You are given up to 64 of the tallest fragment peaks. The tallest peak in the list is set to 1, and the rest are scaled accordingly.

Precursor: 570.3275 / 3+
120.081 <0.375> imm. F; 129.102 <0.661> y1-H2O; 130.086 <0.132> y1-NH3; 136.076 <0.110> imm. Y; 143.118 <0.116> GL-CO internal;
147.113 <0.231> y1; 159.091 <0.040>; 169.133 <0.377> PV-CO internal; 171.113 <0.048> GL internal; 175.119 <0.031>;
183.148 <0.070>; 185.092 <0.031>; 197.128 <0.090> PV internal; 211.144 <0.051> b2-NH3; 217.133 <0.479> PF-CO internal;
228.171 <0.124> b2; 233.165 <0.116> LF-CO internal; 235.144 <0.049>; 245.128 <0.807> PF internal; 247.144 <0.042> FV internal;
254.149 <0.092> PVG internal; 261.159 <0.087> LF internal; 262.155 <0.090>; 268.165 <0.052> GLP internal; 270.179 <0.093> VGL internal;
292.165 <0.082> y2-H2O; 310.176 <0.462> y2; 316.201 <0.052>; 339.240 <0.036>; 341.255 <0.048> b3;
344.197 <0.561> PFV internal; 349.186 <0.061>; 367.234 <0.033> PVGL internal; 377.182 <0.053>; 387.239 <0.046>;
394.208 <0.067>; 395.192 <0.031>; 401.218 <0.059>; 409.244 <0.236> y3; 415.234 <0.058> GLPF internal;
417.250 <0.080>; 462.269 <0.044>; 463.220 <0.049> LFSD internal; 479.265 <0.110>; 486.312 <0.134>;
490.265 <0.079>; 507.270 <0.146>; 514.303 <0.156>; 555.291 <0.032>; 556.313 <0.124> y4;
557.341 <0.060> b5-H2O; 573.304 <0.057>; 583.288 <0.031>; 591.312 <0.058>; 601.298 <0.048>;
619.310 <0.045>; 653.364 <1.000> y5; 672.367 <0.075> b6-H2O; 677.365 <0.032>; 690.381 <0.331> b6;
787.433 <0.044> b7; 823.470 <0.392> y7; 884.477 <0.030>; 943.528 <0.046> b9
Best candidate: VKLFSDPVGLPFVYK
Match probability: 99%
Molecular formula: C85H129N17O20
Theoretical neutral mass: 1707.9600 Da
Explained intensity: 81%
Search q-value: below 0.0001
Neutral mass: 1707.961 Da

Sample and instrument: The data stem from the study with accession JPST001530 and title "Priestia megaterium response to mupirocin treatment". Taxonomy: Priestia megaterium NBRC 15308 = ATCC 14581. Sample details: strain: NBRC 15308 (ATCC 14581). Digested with trypsin. Measured on Q Exactive.